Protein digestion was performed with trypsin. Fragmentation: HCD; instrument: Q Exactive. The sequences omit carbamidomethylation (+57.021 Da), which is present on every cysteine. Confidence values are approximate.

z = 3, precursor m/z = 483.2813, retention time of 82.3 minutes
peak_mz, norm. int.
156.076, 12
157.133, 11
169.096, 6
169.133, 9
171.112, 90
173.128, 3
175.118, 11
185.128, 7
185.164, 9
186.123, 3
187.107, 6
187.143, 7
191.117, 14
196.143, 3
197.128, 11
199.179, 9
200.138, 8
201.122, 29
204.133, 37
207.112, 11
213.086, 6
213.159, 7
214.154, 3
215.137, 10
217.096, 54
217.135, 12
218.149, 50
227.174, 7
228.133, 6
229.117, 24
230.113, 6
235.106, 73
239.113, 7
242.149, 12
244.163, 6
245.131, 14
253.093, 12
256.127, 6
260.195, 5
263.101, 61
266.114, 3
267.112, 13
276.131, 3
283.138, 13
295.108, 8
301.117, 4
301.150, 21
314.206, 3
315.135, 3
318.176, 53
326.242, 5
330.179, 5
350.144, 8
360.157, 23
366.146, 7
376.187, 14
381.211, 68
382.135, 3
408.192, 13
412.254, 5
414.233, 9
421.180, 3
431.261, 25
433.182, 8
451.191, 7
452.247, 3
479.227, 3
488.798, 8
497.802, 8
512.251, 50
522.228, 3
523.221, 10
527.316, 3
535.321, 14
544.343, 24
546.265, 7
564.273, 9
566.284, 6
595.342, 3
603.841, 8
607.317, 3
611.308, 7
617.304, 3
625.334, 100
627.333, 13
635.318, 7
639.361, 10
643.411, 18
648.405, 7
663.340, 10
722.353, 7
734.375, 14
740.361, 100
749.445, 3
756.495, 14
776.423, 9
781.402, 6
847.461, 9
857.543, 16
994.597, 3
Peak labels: 171.112 is b2, 318.176 is y3, 204.133 is y2, 431.261 is y4, 544.343 is y5, 301.150 is y3-NH3, 643.411 is y6, 857.543 is y8, 756.495 is y7, 242.149 is b3, 639.361 is y12^2, 663.340 is internal-PDHTLV, 414.233 is y4-NH3, 564.273 is internal-PDHTL, 497.802 is y9^2, 350.144 is internal-PDH, 488.798 is y9-H2O^2, 603.841 is y11^2, 451.191 is internal-PDHT, 187.107 is y2-NH3, 326.242 is internal-LVL, 421.180 is internal-APDH, 314.206 is internal-TLV, 214.154 is a3, 994.597 is y9, 527.316 is y5-NH3, 186.123 is y2-H2O
Top candidate: GLAPDHTLVLINGK
Reliability: confident, 99%
Modifications: none; Monoisotopic mass: 1446.8195 Da; Intensity explained: 27%; Cleavages seen: 10 of 13; Neutral mass: 1446.822 Da